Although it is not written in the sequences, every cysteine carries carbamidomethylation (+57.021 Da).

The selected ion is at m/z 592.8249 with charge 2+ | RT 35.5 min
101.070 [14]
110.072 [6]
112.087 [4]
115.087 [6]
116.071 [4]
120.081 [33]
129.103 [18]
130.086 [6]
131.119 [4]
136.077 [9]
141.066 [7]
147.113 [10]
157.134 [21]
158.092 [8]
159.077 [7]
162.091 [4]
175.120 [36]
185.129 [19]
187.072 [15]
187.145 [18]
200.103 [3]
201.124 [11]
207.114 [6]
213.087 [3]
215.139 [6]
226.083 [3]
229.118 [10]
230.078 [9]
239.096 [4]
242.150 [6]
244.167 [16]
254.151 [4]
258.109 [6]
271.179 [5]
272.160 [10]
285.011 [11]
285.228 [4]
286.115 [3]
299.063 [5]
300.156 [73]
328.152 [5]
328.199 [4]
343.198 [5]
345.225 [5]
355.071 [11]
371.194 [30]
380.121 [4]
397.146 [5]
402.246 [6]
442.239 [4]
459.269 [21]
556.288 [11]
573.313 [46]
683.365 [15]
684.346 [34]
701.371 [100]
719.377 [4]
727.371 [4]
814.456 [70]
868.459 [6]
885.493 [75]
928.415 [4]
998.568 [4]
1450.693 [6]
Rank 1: ADIAIQNGGGLR (0.99)
Chemical formula: C49H85N17O17; Explained intensity: 72%; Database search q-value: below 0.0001
Assignments: 175.120 [y(1)], 345.225 [y(3)], 402.246 [y(4)], 459.269 [y(5)], 573.313 [y(6)], 701.371 [y(7)], 814.456 [y(8)], 885.493 [y(9)], 998.568 [y(10)], 187.072 [b(2)], 300.156 [b(3)], 371.194 [b(4)], 158.092 [y(1)-NH3], 271.179 [y(2)-NH3], 328.199 [y(3)-NH3], 442.239 [y(5)-NH3], 556.288 [y(6)-NH3], 684.346 [y(7)-NH3], 868.459 [y(9)-NH3], 159.077 [a(2)], 272.160 [a(3)], 343.198 [a(4)], 157.134 [IA-CO internal], 185.129 [IA internal], 201.124 [DI-CO internal], 229.118 [DI internal], 242.150 [IQ internal], 286.115 [NGGG internal], 101.070 [imm(Q)], 112.087 [imm(R-NH3)]

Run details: Experimental condition: material: cell pellet. Digestion: trypsin. What were the spectra measured on? Q Exactive.